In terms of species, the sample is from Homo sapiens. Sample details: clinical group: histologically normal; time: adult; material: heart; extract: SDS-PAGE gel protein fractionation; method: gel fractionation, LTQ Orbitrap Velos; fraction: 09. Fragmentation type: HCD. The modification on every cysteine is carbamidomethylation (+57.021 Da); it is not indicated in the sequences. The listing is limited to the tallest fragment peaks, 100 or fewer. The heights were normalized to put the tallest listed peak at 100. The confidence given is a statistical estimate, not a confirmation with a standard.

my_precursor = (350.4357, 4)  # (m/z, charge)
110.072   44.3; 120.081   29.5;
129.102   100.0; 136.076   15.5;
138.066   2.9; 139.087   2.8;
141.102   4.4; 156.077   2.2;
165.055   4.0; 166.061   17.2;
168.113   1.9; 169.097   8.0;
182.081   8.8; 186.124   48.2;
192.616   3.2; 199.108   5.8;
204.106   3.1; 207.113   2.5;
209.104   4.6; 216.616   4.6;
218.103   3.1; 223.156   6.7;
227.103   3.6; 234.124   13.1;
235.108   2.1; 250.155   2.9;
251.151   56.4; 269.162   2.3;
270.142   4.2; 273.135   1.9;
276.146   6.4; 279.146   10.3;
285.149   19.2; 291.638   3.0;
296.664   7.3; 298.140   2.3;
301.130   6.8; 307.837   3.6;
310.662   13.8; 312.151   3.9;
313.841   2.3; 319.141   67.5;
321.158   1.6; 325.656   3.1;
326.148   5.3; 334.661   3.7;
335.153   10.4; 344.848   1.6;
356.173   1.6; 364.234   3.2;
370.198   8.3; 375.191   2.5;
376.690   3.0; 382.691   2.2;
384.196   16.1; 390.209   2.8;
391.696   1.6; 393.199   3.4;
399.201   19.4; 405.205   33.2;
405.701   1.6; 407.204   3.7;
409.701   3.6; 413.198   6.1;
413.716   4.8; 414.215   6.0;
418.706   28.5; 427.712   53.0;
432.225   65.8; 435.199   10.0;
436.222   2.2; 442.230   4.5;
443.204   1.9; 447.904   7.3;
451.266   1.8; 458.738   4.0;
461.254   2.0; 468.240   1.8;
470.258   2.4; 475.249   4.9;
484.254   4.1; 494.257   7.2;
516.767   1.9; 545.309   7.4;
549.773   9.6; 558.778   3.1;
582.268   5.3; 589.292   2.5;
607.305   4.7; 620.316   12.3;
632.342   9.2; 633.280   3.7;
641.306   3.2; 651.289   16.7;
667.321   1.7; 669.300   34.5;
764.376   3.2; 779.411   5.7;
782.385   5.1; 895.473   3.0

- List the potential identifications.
  GKPEAHFSLIHY - near certain, 99%

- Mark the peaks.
  182.081: y1
319.141: y2
432.225: y3
216.616: y3^2+
545.309: y4
632.342: y5
779.411: y6
390.209: y6^2+
458.738: y7^2+
494.257: y8^2+
558.778: y9^2+
607.305: y10^2+
405.205: y10^3+
447.904: y11^3+
186.124: b2
620.316: b6
310.662: b6^2+
384.196: b7^2+
427.712: b8^2+
484.254: b9^2+
301.130: y2-18
414.215: y3-18
549.773: y9-18^2+
168.113: b2-18
169.097: b2-17
375.191: b7-18^2+
418.706: b8-18^2+
475.249: b9-18^2+
199.108: int. PE-28
207.113: int. FS-28
209.104: int. AH
223.156: int. IH-28
227.103: int. PE
235.108: int. FS
251.151: int. IH
298.140: int. PEA
356.173: int. AHF
364.234: int. LIH
435.199: int. PEAH
443.204: int. AHFS
451.266: int. SLIH
582.268: int. PEAHF
669.300: int. PEAHFS
110.072: Imm-H
120.081: Imm-F
136.076: Imm-Y

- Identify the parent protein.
  Myosin-1 (MYH1, P12882), residues 574 to 585 (shared; other genes: 1).

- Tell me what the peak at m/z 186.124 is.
  The identity of the m/z 186.124 peak is b2: the first 2 residues (GK), charge 1+.